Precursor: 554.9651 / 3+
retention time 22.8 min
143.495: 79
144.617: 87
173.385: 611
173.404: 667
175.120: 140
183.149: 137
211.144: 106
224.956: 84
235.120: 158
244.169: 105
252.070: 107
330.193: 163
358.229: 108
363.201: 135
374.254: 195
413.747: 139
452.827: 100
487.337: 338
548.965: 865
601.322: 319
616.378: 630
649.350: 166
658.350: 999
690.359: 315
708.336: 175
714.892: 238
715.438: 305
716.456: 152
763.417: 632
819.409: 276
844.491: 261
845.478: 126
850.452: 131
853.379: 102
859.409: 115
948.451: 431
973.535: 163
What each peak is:
175.120  y1+
183.149  int. PL-CO
211.144  int. PL
235.120  b2+
244.169  y4++
330.193  b3-H2O+
358.229  y6++
374.254  y3+
413.747  y7-H2O++
487.337  y4+
548.965  p-H2O+++
616.378  y5+
649.350  y12-H2O++
658.350  y12++
690.359  b7+
714.892  y13++
763.417  y14++
819.409  b8+
844.491  y7+
948.451  b9+
973.535  y8+
Top candidate: HPLPSSAEQ[Deamidated]VELAKR (99%)
Modified residues: deamidation on Q9
Molecular formula: C72H119N21O24
Theoretical neutral mass: 1661.8737 Da
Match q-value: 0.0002
Protein match: RNA polymerase sigma factor SigA (sigA, A0A0D8FTL8)
Organism: Ferrimicrobium acidiphilum
Neutral mass: 1661.873 Da
Order not fixed by the main ion series: P4-A7, A13-K14

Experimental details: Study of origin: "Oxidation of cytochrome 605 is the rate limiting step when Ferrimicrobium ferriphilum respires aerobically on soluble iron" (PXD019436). Source species: Ferrimicrobium acidiphilum DSM 19497. Recorded for this sample: run type: fraction series; strain: DSM 19497; material: cells; fraction: basic reverse phase fraction 06. Protein cleavage by trypsin. The spectra come from Orbitrap Fusion, and fragmentation was by HCD.